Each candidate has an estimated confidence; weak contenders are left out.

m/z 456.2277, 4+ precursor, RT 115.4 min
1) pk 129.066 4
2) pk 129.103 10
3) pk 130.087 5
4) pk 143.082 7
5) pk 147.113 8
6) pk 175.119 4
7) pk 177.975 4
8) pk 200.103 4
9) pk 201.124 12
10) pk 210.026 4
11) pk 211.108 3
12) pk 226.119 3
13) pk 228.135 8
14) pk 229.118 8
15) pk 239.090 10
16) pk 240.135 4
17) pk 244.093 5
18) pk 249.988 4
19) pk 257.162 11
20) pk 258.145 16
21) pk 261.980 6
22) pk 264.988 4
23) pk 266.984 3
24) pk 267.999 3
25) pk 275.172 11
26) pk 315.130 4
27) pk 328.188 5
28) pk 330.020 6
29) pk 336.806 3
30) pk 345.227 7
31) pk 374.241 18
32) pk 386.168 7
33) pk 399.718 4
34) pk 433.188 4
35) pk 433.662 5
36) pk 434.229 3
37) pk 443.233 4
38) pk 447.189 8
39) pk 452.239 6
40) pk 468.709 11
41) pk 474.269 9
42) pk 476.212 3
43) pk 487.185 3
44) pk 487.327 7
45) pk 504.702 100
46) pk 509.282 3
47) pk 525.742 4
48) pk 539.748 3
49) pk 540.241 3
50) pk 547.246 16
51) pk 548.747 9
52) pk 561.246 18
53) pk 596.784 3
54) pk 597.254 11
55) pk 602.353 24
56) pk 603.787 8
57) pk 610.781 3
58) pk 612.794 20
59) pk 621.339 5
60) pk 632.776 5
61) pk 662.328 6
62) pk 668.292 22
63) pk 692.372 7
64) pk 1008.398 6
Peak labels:
* 129.103 = y1-H2O+
* 130.087 = y1-NH3+
* 143.082 = b2+
* 147.113 = y1+
* 200.103 = b3+
* 228.135 = int VGA
* 244.093 = int GAD
* 257.162 = y2-H2O+
* 258.145 = y2-NH3+
* 275.172 = y2+
* 315.130 = int AGAD
* 328.188 = int DIV
* 374.241 = y3+
* 386.168 = b5+
* 487.327 = y4+
* 602.353 = y5+
* 603.787 = y11-H2O++
* 612.794 = y11++
* 662.328 = y12++
* 1008.398 = b11+
Putative IDs:
- AAGADIVGAEDLVDIVQK with a calcium ion in place of two protons (+37.947 Da) (unlocalised) 0.90
Measured neutral mass: 1820.882 Da

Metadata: The digesting enzyme was trypsin. Mass spectrometer: Q Exactive.